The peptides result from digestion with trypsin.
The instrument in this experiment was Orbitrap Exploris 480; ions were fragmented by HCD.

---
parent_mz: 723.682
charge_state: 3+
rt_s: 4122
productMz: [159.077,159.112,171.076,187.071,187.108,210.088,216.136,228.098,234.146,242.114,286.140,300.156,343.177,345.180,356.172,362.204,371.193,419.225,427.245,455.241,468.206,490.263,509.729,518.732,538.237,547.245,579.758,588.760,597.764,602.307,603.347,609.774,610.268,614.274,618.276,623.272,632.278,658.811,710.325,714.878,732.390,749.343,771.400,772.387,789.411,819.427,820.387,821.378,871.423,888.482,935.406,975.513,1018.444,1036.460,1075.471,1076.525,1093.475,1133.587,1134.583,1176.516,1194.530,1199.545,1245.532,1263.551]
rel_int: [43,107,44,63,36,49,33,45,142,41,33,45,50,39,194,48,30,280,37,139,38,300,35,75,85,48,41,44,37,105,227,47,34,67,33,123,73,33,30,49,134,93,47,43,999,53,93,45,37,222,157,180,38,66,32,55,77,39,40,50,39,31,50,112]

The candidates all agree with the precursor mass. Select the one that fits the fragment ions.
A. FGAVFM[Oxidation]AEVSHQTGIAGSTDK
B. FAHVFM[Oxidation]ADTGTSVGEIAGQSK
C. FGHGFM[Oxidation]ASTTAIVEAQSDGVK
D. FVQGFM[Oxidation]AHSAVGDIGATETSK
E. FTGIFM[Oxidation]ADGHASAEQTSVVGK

Answer: B
Matched b and y ions by option: 0 for A, 23 for B, 0 for C, 1 for D and 3 for E.

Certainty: 0.99
Annotated peaks:
ion	m/z
TG internal	159.077
SV-CO internal	159.112
AD internal	187.071
SV internal	187.108
y2-H2O	216.136
y2	234.146
VGE internal	286.140
GEI internal	300.156
y3-NH3	345.180
b3	356.172
y3	362.204
GEIA internal	371.193
y4	419.225
a4	427.245
b4	455.241
b8(2+)	468.206
y5	490.263
b9-H2O(2+)	509.729
b9(2+)	518.732
b10-H2O(2+)	538.237
b10(2+)	547.245
b11-H2O(2+)	588.760
b11(2+)	597.764
b5	602.307
y6	603.347
b12-H2O(2+)	632.278
b14-H2O(2+)	710.325
y7	732.390
b6	749.343
y8-H2O	771.400
y8-NH3	772.387
y8	789.411
b7	820.387
y9	888.482
b8	935.406
y10	975.513
b9-H2O	1018.444
b9	1036.460
b10-H2O	1075.471
b10	1093.475
y12	1133.587
y12+i	1134.583
b11-H2O	1176.516
b11	1194.530
b12-H2O	1263.551